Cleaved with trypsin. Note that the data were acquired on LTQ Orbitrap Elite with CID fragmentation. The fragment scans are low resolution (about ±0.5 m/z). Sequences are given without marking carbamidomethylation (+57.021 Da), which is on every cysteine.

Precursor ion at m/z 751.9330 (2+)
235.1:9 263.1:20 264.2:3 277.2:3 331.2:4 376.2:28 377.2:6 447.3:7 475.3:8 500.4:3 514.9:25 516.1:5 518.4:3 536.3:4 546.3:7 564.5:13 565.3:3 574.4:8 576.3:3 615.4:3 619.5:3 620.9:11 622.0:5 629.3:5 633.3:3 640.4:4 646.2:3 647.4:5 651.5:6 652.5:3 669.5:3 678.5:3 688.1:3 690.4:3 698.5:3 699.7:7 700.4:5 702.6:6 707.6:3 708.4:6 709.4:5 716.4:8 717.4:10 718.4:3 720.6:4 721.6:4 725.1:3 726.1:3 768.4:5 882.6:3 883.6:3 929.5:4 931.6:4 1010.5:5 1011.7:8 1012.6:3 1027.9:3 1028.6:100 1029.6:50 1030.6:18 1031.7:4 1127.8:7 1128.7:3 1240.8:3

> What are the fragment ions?
mz,ion
574.4,y(5)
931.6,y(9)
1028.6,y(10) +P
1127.8,y(11) +V
564.5,y(11)^2
1240.8,y(12) +L
620.9,y(12)^2
702.6,y(13)^2 +Y
263.1,b(2) +VY
376.2,b(3) +L
629.3,b(6) +VPG
929.5,b(9) +KGD
235.1,a(2)
447.3,a(4)
475.3,y(4) or b(4)
514.9,y(10)^2 or b(10)^2
377.2,b(3) isotope
1029.6,y(10) isotope
1128.7,y(11) isotope

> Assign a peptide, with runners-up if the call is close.
VYLVPGKGDVTINK 99%

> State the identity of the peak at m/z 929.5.
Peak m/z 929.5 -> b(9): the first 9 residues (VYLVPGKGD), charge 1+.

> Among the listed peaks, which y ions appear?
y5, y9, y10, y11, y12 and y13.